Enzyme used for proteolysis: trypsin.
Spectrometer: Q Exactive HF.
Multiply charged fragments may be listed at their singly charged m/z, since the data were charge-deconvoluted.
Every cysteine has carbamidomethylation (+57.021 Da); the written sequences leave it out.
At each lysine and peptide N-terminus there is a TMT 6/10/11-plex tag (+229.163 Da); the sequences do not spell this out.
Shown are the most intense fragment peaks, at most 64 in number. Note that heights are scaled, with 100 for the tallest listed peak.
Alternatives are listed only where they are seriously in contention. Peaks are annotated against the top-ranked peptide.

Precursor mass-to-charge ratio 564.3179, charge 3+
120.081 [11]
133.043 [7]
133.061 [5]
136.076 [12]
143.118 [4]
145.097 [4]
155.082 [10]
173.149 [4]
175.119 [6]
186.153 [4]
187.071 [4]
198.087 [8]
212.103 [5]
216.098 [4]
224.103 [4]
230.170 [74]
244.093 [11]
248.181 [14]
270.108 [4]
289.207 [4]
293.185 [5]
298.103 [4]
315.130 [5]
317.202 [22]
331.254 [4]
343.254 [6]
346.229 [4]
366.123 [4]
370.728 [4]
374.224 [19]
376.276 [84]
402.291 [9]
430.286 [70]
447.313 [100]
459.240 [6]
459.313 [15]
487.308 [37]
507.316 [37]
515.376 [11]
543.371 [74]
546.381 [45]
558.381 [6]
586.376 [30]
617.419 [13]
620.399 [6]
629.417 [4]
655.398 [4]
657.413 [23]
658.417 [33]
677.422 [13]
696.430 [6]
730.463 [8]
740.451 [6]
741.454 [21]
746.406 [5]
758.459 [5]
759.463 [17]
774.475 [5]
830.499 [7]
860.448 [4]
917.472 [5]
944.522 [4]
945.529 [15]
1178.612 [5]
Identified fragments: 376.276 [y1], 230.170 [intact tag], 507.316 [y2], 487.308 [b3], 586.376 [b4], 374.224 [b2], 459.313 [a3], 677.422 [y4], 133.043 [imm. C(cam)], 620.399 [y3], 558.381 [a4], 917.472 [b7], 774.475 [y5], 212.103 [internal-GPG], 746.406 [b5], 346.229 [a2], 860.448 [b6]
ID: GSLVCNGPGLMK
Confidence: firm
Elemental formula: C67[13C]8H129N17[15N]2O20S2
Monoisotopic mass: 1689.9312 Da
Precursor error: +0.4 ppm
Observed mass: 1689.932 Da
Order not fixed by the main ion series: G1-S2